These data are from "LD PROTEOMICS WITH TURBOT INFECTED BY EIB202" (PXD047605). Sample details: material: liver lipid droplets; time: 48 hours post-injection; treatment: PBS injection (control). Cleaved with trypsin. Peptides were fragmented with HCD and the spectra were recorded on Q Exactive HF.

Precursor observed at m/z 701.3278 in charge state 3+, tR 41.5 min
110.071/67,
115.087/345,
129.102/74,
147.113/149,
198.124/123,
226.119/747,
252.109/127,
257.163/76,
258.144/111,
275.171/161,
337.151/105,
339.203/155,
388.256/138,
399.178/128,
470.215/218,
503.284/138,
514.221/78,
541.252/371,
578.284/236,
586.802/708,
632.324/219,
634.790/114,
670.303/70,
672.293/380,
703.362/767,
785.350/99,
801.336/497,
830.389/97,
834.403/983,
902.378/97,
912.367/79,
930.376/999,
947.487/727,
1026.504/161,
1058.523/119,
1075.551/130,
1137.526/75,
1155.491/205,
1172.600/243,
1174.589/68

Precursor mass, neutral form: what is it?
From (m/z − 1.00728) × 3 we get 2100.962 Da.

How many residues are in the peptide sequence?
19 residues in total.

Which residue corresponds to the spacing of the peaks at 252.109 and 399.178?
Gap: 147.069 | Match: phenylalanine (F) | Residue mass: 147.068

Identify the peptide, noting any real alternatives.
GGHFAAMEEPQLMAEDIQK
Probability: 0.99
Competing matches: -

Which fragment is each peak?
147.113 is y1, 275.171 is y2, 388.256 is y3, 503.284 is y4, 632.324 is y5, 703.362 is y6, 834.403 is y7, 947.487 is y8, 1075.551 is y9, 1172.600 is y10, 586.802 is y10^2, 252.109 is b3, 399.178 is b4, 470.215 is b5, 541.252 is b6, 672.293 is b7, 801.336 is b8, 930.376 is b9, 514.221 is b10^2, 1155.491 is b11, 634.790 is b12^2, 129.102 is y1-18, 257.163 is y2-18, 258.144 is y2-17, 1058.523 is y9-17, 578.284 is y10-17^2, 912.367 is b9-18, 902.378 is a9, 198.124 is internal PQ-28, 226.119 is internal PQ, 339.203 is internal PQL, 110.071 is imm. H